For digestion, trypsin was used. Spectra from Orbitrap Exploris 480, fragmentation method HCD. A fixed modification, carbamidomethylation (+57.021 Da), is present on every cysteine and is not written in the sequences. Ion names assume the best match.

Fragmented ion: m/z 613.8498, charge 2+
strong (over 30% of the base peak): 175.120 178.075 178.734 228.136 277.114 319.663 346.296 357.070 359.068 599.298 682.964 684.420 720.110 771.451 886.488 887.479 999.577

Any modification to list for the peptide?
No modification to report.

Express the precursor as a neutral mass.
With 1.00728 as the proton mass, (m/z − 1.00728) × 2 = 1225.685 Da.

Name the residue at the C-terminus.
R, arginine.

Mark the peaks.
| m/z | ion |
|---|---|
| 228.136 | b2 |
| 886.488 | y7 |
| 771.451 | y6 |
| 999.577 | y8 |
| 684.420 | y5 |
| 175.120 | y1 |

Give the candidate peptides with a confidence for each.
INLDSPLWLR (prob. 0.99)